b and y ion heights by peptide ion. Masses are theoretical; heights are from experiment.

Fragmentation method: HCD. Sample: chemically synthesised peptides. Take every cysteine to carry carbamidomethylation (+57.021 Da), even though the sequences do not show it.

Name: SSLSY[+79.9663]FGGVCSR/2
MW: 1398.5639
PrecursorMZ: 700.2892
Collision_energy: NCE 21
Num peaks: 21
175.119 9 y_1
262.151 13 y_2
288.155 17 b_3
375.187 20 b_4
422.182 51 y_3
521.250 11 y_4
556.715 39 y_9++
578.271 24 y_5
613.257 100 y_10++
618.217 26 b_5
635.293 65 y_6
656.773 13 y_11++
765.286 17 b_6
782.361 100 y_7
822.307 11 b_7
879.328 3 b_8
978.397 17 b_9
1025.391 43 y_8
1112.423 81 y_9
1138.427 8 b_10
1225.507 8 y_10

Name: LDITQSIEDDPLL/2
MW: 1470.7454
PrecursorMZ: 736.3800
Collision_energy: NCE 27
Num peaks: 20
132.102 16 y_1
229.118 15 b_2
245.186 18 y_2
342.202 14 b_3
342.239 100 y_3
443.250 21 b_4
457.266 16 y_4
571.309 29 b_5
572.293 10 y_5
658.341 23 b_6
701.335 30 y_6
771.425 19 b_7
814.419 7 y_7
900.467 10 b_8
901.451 11 y_8
1015.494 8 b_9
1029.510 5 y_9
1130.521 70 b_10
1227.574 7 b_11
1340.658 7 b_12

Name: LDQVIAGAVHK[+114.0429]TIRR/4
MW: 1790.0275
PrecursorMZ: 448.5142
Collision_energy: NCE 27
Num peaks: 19
175.119 3 y_1
229.118 10 b_2
308.854 2 y_6+++
357.177 9 b_3
384.563 5 y_9+++
394.248 2 y_5++
408.242 13 y_10+++
445.937 10 y_11+++
456.245 7 b_4
462.778 7 y_6++
478.960 1 y_12+++
512.312 7 y_7++
521.646 2 y_13+++
547.831 4 y_8++
569.329 2 b_5
576.341 53 y_9++
611.860 100 y_10++
668.402 58 y_11++
717.936 24 y_12++

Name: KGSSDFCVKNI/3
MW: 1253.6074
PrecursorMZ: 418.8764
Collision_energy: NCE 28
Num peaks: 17
132.102 18 y_1
186.124 4 b_2
246.145 12 y_2
273.156 2 b_3
311.645 2 b_6++
317.173 7 y_5++
360.188 5 b_4
374.240 30 y_3
473.308 32 y_4
475.215 100 b_5
562.264 32 b_10++
563.763 5 y_10++
622.283 35 b_6
633.339 18 y_5
782.314 12 b_7
881.382 16 b_8
1009.477 5 b_9

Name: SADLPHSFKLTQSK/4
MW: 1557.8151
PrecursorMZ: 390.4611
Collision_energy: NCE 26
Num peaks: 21
147.113 4 y_1
159.076 18 b_2
234.145 5 y_2
274.103 3 b_3
359.201 6 y_9+++
362.203 3 y_3
391.552 27 y_10+++
429.247 6 y_11+++
463.251 14 y_4
467.589 7 y_12+++
469.769 8 y_8++
491.268 6 y_13+++
538.298 30 y_9++
576.335 12 y_5
586.825 100 y_10++
643.367 9 y_11++
700.880 10 y_12++
704.430 4 y_6
851.499 4 y_7
938.531 17 y_8
1075.589 2 y_9

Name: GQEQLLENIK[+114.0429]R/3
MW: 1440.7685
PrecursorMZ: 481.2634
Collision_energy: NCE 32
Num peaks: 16
175.119 23 y_1
186.087 45 b_2
315.130 8 b_3
417.257 49 y_2
443.188 8 b_4
443.759 7 y_6++
500.301 5 y_7++
530.341 25 y_3
556.273 15 b_5
564.330 3 y_8++
628.852 4 y_9++
644.384 83 y_4
669.357 5 b_6
773.426 100 y_5
886.510 45 y_6
999.595 29 y_7

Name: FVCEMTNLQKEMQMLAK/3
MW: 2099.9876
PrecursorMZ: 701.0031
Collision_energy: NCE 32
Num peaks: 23
147.113 17 y_1
218.150 18 y_2
247.144 27 b_2
331.234 12 y_3
407.175 9 b_3
462.274 8 y_4
489.759 1 y_8++
536.217 2 b_4
590.333 5 y_5
610.331 4 y_10++
667.352 8 y_11++
717.876 16 y_12++
721.374 8 y_6
783.396 29 y_13++
847.917 23 y_14++
850.416 14 y_7
927.933 100 y_15++
977.467 20 y_16++
978.511 18 y_8
1106.570 8 y_9
1219.654 4 y_10
1333.697 4 y_11
1434.744 2 y_12

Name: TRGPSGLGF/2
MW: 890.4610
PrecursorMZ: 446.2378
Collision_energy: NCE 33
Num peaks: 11
166.086 100 y_1
223.108 67 y_2
258.156 7 b_2
315.178 1 b_3
335.188 2 b_7++
363.698 1 b_8++
499.262 5 b_5
556.284 54 b_6
634.320 2 y_7
669.368 62 b_7
726.389 51 b_8

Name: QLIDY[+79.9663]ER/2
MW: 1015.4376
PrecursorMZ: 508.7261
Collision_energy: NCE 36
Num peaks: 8
175.119 28 y_1
242.150 5 b_2
304.162 5 y_2
388.155 2 y_5++
547.191 39 y_3
662.218 100 y_4
775.302 75 y_5
888.386 9 y_6

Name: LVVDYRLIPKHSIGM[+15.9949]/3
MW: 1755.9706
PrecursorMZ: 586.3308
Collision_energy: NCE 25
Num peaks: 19
166.053 9 y_1
213.160 22 b_2
223.075 5 y_2
312.228 2 b_3
336.159 1 y_3
393.202 6 y_7++
423.191 2 y_4
430.255 3 b_7++
486.797 2 b_8++
560.250 2 y_5
665.869 16 y_11++
723.382 12 y_12++
767.959 4 b_13++
772.916 100 y_13++
785.397 16 y_7
796.470 4 b_14++
822.451 18 y_14++
859.504 5 b_7
972.588 4 b_8

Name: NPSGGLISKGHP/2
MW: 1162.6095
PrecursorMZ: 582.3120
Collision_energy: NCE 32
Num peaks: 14
116.071 32 y_1
212.103 40 b_2
299.135 7 b_3
413.178 7 b_5
438.246 7 y_4
476.764 29 y_10++
524.780 27 b_11++
525.278 100 y_5
638.362 18 y_6
808.468 10 y_8
865.489 35 y_9
911.495 17 b_10
952.521 29 y_10
1048.553 9 b_11

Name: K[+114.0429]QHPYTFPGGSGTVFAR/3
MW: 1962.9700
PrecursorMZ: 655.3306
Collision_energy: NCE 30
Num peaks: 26
175.119 5 y_1
246.156 3 y_2
371.204 6 b_2
384.693 5 b_5++
393.224 9 y_3
435.217 9 b_6++
474.749 100 y_10++
492.293 8 y_4
508.263 20 b_3
508.751 8 b_7++
548.283 9 y_11++
557.277 3 b_8++
585.788 1 b_9++
593.341 6 y_5
650.362 21 y_6
737.394 14 y_7
768.379 6 b_5
794.416 30 y_8
797.394 1 y_15++
851.437 90 y_9
861.423 3 y_16++
869.426 14 b_6
948.490 85 y_10
1016.495 44 b_7
1095.558 3 y_11
1196.606 1 y_12

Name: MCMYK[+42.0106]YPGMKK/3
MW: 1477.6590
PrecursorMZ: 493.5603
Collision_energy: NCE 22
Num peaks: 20
147.113 4 y_1
275.208 2 y_2
280.665 26 y_5++
292.078 28 b_2
362.197 5 y_6++
378.648 18 b_5++
423.119 5 b_3
447.249 3 y_7++
460.179 3 b_6++
463.270 7 y_4
528.781 20 y_8++
560.323 65 y_5
586.182 5 b_4
594.301 96 y_9++
674.317 100 y_10++
723.386 11 y_6
756.288 28 b_5
893.491 3 y_7
919.351 5 b_6
1056.555 3 y_8

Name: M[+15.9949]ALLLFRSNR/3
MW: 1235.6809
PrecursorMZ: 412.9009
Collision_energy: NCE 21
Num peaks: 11
175.119 1 y_1
219.080 14 b_2
266.651 1 y_4++
332.164 8 b_3
340.185 22 y_5++
376.194 2 y_3
396.727 40 y_6++
445.248 1 b_4
453.269 84 y_7++
509.811 100 y_8++
545.330 56 y_9++